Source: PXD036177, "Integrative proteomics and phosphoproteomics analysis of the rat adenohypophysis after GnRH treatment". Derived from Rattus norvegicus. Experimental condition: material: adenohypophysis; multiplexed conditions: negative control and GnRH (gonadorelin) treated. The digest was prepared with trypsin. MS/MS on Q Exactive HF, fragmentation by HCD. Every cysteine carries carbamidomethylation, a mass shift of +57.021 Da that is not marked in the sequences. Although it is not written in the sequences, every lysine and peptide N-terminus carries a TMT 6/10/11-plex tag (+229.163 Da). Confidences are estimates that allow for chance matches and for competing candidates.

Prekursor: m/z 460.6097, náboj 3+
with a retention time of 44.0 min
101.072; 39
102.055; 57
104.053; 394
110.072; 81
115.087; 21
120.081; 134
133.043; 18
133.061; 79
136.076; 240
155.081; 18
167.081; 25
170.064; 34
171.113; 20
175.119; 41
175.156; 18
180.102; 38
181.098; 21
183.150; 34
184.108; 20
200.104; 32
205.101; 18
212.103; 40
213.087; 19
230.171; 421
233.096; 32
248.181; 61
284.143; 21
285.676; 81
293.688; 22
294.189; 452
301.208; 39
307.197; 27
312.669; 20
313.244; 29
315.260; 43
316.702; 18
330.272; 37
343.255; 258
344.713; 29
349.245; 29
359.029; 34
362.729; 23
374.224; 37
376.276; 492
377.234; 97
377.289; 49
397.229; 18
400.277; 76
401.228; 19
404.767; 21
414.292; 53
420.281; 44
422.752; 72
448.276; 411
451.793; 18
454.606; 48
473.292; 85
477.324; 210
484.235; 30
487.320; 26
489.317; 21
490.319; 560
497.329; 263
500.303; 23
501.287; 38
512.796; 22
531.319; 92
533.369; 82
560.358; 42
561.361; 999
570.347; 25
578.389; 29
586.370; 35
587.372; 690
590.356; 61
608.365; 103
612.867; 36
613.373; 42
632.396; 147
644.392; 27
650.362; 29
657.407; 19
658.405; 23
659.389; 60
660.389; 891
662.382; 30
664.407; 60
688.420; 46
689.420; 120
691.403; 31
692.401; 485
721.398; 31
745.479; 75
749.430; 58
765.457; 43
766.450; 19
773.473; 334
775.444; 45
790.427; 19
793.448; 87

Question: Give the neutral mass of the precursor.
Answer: The m/z less the proton mass (1.00728), all multiplied by 3, is 1378.807 Da.

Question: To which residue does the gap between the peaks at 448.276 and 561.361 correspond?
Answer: The gap comes to 113.085. The residue that fits is leucine or isoleucine (L/I), residue mass 113.084.

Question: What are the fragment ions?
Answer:
  376.276 y1+
  490.319 y2+
  587.372 y3+
  294.189 y3++
  688.420 y4+
  344.713 y4++
  448.276 b2+
  561.361 b3+
  692.401 b4+
  793.448 b5+
  473.292 y2-NH3+
  570.347 y3-NH3+
  285.676 y3-NH3++
  401.228 y5-H2O++
  775.444 b5-H2O+
  349.245 a1+
  420.281 a2+
  533.369 a3+
  664.407 a4+
  765.457 a5+
  454.606 precursor-H2O+++
  184.108 internal PN-CO
  205.101 internal MT-CO
  212.103 internal PN
  233.096 internal MT
  104.053 imm. M
  120.081 imm. F
  230.171 cleaved tag

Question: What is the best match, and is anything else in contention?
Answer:
* FALMTPNK: confident

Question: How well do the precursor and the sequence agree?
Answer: Referenced to the computed m/z of 460.6089, the error is +1.8 ppm.

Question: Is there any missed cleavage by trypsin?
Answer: Zero missed sites.

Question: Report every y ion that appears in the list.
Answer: y1, y2, y3 and y4.